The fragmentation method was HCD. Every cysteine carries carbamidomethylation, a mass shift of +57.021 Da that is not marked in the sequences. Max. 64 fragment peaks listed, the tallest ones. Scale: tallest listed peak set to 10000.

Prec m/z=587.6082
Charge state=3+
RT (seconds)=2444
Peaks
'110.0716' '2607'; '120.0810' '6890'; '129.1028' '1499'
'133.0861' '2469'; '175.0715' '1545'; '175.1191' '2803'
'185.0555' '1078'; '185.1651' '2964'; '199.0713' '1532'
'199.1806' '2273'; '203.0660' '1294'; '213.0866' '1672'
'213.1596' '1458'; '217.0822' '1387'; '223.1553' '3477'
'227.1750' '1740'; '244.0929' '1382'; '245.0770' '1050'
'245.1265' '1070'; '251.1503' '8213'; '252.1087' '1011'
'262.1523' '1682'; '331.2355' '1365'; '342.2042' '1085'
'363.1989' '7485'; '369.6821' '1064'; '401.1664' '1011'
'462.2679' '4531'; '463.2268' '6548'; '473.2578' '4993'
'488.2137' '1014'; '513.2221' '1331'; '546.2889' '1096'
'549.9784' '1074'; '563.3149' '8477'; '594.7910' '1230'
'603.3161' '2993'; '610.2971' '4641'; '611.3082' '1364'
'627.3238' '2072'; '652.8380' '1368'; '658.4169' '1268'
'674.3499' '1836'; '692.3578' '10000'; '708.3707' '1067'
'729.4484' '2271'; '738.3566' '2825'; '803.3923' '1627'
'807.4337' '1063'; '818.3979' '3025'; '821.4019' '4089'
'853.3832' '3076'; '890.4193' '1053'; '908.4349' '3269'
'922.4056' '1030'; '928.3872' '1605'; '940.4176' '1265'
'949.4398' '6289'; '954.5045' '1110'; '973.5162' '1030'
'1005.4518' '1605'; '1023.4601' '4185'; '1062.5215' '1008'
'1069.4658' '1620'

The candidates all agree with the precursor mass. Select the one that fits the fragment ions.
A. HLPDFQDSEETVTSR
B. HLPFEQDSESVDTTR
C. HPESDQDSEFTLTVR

A, peptide HLPDFQDSEETVTSR. Series b and y, matched ions: 17 for A, 2 for B and 1 for C.

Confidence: near certain, 99%
Fragment assignments: 110.0716 Imm-H; 120.0810 Imm-F; 175.0715 internal DS-CO; 175.1191 y1; 185.0555 internal DS-H2O; 199.0713 internal SE-H2O; 203.0660 internal DS; 213.0866 internal PD; 217.0822 internal SE; 223.1553 a2; 244.0929 internal QD; 245.1265 y2-NH3; 251.1503 b2; 262.1523 y2; 363.1989 y3; 369.6821 b6++; 462.2679 y4; 463.2268 b4; 488.2137 internal PDFQ; 546.2889 y5-NH3; 563.3149 y5; 610.2971 b5; 674.3499 y6-H2O; 692.3578 y6; 738.3566 b6; 803.3923 y7-H2O; 821.4019 y7; 853.3832 b7; 890.4193 y8-H2O; 908.4349 y8; 922.4056 b8-H2O; 940.4176 b8; 1005.4518 y9-H2O; 1023.4601 y9; 1069.4658 b9